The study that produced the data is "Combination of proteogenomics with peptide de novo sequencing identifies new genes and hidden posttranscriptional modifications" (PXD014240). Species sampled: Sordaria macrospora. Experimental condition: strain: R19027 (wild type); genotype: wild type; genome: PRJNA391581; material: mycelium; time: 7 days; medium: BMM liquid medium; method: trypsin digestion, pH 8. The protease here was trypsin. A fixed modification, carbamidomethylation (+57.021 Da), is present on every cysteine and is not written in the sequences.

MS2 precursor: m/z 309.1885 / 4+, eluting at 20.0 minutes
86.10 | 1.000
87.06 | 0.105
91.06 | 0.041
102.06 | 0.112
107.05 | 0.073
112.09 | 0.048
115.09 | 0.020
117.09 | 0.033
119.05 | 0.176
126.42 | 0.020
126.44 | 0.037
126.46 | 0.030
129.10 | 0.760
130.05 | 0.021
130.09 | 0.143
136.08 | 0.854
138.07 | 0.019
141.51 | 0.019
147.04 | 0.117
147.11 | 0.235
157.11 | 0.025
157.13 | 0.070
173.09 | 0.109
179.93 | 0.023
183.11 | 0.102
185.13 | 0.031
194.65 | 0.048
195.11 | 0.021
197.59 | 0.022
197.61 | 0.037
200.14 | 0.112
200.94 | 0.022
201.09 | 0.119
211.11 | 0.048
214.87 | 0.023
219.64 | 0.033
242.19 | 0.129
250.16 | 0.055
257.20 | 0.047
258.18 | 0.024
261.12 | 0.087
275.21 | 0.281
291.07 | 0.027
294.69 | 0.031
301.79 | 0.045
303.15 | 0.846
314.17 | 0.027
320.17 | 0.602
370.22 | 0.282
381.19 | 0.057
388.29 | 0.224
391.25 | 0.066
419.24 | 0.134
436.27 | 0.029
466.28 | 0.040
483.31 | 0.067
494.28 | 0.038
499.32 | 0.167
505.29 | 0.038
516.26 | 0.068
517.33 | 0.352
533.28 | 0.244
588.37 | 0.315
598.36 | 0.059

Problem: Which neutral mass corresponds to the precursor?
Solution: Multiplying (m/z − 1.00728) by 4 gives a neutral mass of 1232.725 Da.

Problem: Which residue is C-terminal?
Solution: K, lysine.

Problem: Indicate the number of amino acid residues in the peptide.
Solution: The peptide has 10 residues.

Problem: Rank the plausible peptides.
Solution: YRVNLAEIKK
Reliability: 99%
Alternative assignments: n/a

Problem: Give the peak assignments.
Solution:
y1 147.11
y2 275.21
y3 388.29
y3++ 194.65
y4 517.33
y5 588.37
y5++ 294.69
b2 320.17
b3 419.24
b4 533.28
y1-H2O 129.10
y1-NH3 130.09
y2-H2O 257.20
y2-NH3 258.18
y4-H2O 499.32
y4-H2O++ 250.16
b2-NH3 303.15
b4-NH3 516.26
a3 391.25
internal LA-CO 157.13
internal AE-CO 173.09
internal LA 185.13
internal AE 201.09
internal IK 242.19
internal LAE 314.17
internal RVN 370.22
internal RVNL 483.31
imm L/I 86.10
imm N 87.06
imm E 102.06
imm R-NH3 112.09
imm Y 136.08

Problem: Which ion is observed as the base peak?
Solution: The ion observed at m/z 86.10 is imm L/I. It represents the immonium ion of leucine or isoleucine.